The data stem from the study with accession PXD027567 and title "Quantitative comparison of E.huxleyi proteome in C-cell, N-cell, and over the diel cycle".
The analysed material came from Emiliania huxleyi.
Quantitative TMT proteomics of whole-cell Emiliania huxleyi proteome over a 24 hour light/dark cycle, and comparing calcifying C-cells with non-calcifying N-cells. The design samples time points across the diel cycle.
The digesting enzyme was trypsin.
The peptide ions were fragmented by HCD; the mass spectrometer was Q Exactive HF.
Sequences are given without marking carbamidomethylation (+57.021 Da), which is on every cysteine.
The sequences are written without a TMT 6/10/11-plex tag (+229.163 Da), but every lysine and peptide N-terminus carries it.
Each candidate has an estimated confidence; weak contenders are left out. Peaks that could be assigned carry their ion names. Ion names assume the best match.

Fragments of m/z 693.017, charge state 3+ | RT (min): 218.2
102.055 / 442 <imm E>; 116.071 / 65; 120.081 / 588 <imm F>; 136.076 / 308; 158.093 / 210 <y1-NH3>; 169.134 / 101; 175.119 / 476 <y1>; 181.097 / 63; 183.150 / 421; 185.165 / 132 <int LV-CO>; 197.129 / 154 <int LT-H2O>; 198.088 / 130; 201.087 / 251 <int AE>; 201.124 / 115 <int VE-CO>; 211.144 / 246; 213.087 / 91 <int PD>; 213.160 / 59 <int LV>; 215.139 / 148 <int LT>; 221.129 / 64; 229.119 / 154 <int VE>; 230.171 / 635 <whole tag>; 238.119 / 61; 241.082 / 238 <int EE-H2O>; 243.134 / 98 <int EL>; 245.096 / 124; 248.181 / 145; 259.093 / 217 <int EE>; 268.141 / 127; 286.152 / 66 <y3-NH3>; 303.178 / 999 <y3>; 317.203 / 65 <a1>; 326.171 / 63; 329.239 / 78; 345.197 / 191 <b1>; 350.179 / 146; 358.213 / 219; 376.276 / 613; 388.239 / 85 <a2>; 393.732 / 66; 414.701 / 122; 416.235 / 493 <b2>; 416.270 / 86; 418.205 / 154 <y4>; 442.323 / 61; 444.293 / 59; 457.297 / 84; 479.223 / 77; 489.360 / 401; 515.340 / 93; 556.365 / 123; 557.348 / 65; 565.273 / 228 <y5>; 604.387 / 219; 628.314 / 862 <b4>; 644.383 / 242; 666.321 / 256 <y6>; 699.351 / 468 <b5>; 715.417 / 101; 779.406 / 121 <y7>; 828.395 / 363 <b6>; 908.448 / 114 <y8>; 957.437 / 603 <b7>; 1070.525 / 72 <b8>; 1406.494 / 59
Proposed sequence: DAPDAEELVELTFDGAR (0.99)
Modifications: only the fixed ones; Theoretical neutral mass: 2076.0214 Da; Intensity explained: 65%; Cleavages seen: 14 of 16; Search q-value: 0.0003
Probably mixed in: SVVEAAGSAPLFLDLK (3+, m/z 692.41): y1 376.276, b2 416.270, y2 489.360, b3 515.340, y3 604.387, b4 644.383, b5 715.417